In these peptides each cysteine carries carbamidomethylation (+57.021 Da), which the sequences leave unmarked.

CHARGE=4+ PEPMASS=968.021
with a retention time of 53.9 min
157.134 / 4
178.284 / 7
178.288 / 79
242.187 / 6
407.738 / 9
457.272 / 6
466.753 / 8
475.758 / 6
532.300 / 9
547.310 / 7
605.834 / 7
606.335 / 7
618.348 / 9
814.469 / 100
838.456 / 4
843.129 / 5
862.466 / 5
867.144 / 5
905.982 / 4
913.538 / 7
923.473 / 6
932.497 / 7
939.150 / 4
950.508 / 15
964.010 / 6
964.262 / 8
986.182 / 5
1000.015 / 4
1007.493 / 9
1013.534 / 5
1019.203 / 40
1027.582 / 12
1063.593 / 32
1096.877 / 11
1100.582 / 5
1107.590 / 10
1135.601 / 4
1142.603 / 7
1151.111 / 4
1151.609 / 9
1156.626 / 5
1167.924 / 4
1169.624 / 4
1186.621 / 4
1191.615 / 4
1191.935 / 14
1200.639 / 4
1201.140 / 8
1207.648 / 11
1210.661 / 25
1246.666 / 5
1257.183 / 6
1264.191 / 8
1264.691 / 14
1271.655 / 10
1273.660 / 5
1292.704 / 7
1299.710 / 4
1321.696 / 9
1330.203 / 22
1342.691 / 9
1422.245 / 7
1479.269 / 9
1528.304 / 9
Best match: AIAHLGGSATAIFPAGGATGE[Methyl]HLVSLLADENVPVATVEAK, probability 0.30
Explained peaks: a2 157.134, y8^2 407.738, y9^2 457.272, b11-H2O^2 466.753, b11^2 475.758, b12^2 532.300, y5 547.310, b13^2 605.834, b13^2 13C 606.335, y6 618.348, y8 814.469, b27^3 843.129, y9 913.538, b11-H2O 932.497, b11 950.508, b31^3 986.182, b32^3 1019.203, y10 1027.582, b12 1063.593, b24^2 1107.590, b25^2 1151.111, b25^2 13C 1151.609, y11 1156.626, b26^2 1207.648, b13 1210.661, b27^2 1264.191, b27^2 13C 1264.691, y12 1271.655, b28^2 1299.710, y27-NH3^2 1321.696, y27^2 1330.203, y13 1342.691, b32^2 1528.304

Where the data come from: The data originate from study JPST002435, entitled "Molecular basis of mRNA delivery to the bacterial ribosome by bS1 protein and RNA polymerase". The sample was obtained from Escherichia coli. Enzymatic digestion was performed using trypsin. The peptide ions were fragmented by HCD; the mass spectrometer was Orbitrap Fusion Lumos.